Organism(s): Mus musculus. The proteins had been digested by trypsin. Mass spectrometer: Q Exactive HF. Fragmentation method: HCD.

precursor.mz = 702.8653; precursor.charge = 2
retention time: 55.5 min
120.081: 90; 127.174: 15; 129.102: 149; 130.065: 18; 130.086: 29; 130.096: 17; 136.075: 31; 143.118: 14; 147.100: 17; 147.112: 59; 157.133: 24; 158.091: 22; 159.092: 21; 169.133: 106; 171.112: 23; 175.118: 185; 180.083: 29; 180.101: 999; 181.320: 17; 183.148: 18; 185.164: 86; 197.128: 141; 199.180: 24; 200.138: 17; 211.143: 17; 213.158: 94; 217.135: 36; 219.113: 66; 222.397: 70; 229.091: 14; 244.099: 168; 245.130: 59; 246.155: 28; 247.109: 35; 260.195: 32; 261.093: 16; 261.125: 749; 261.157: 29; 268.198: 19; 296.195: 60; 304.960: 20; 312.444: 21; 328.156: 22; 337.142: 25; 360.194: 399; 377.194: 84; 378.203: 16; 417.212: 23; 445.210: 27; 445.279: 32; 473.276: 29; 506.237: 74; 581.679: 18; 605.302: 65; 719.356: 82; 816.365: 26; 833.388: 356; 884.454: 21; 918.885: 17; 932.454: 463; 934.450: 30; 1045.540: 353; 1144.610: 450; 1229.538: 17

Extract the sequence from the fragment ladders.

Neutral mass 1403.716 Da (precursor m/z 702.8653, 2+).

The y ladder begins at 19.018 (water plus a proton) and is read from the C-terminus:
y1 175.118: +156.100 = R
y2 246.155: +71.037 = A
y3 377.194: +131.039 = M
y4 506.237: +129.043 = E
y5 605.302: +99.065 = V
y6 719.356: +114.054 = N
y7 833.388: +114.032 = N
y8 932.454: +99.066 = V
y9 1045.540: +113.086 = L/I
y10 1144.610: +99.070 = V
From the last y ion to the intact peptide (MH+): 260.11 = a gap that fits L/I + M(+15.99), or P + Y (order open)

b ladder, starting at 1.007 for a proton, read from the N-terminus:
b2 261.125: +260.118 = a gap that fits L/I + M(+15.99), or P + Y (order open)
b3 360.194: +99.069 = V
b4 473.276: +113.082 = L/I

These steps get as far as (260.118 Da)VLVNNVEMAR, leaving the gaps open. L = Leu or Ile.

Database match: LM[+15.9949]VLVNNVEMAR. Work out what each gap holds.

260.118: LM[+15.9949], 260.119 by calculation
Total: 1403.726 Da calculated, 1403.716 Da from the precursor.

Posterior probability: 0.99
Ions assigned: [(261.125, "b2"), (932.454, "y8"), (1144.610, "y10"), (360.194, "b3"), (833.388, "y7"), (1045.540, "y9"), (175.118, "y1"), (197.128, "b2-CH4SO"), (213.158, "internal VL"), (185.164, "internal VL-CO"), (377.194, "y3"), (719.356, "y6"), (506.237, "y4"), (219.113, "internal M[+15.9949]V-CO"), (605.302, "y5"), (296.195, "b3-CH4SO"), (247.109, "internal M[+15.9949]V"), (445.279, "a4"), (473.276, "b4"), (246.155, "y2"), (816.365, "y7-NH3"), (158.091, "y1-NH3"), (229.091, "internal NN")]